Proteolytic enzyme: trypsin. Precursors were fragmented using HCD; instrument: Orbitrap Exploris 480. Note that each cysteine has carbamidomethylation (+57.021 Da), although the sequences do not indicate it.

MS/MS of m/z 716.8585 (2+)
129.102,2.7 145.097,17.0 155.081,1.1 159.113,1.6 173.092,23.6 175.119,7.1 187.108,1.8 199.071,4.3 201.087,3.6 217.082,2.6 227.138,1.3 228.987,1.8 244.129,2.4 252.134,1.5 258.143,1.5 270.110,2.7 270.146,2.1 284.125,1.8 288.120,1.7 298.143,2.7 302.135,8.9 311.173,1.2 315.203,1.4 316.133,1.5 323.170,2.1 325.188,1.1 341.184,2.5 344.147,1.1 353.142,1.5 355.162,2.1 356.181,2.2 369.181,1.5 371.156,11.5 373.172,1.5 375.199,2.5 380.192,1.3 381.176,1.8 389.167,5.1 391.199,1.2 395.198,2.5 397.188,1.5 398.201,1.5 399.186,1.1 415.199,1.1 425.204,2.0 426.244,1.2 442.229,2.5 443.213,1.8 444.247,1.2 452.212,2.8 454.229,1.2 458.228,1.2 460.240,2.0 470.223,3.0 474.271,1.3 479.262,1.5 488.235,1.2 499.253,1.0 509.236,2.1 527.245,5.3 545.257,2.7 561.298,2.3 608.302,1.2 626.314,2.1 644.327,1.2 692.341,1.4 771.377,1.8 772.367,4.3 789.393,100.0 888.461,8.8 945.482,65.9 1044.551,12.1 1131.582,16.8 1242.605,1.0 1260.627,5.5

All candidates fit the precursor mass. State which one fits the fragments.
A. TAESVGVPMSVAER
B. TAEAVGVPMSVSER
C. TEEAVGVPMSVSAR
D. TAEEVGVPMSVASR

A.

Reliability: 0.99
Peaks accounted for: 175.119 -> y1, 375.199 -> y3, 474.271 -> y4, 561.298 -> y5, 692.341 -> y6, 789.393 -> y7, 395.198 -> y7++, 888.461 -> y8, 945.482 -> y9, 1044.551 -> y10, 1131.582 -> y11, 1260.627 -> y12, 173.092 -> b2, 302.135 -> b3, 389.167 -> b4, 488.235 -> b5, 545.257 -> b6, 644.327 -> b7, 771.377 -> y7-H2O, 772.367 -> y7-NH3, 1242.605 -> y12-H2O, 155.081 -> b2-H2O, 284.125 -> b3-H2O, 371.156 -> b4-H2O, 470.223 -> b5-H2O, 527.245 -> b6-H2O, 626.314 -> b7-H2O, 145.097 -> a2, 460.240 -> a5, 159.113 -> internal-SV-CO, 187.108 -> internal-SV, 199.071 -> internal-ES-H2O, 201.087 -> internal-AE, 217.082 -> internal-ES, 244.129 -> internal-SVG, 258.143 -> internal-SVA, 270.110 -> internal-AES-H2O, 288.120 -> internal-AES, 316.133 -> internal-PMS, 373.172 -> internal-ESVG, 415.199 -> internal-VPMS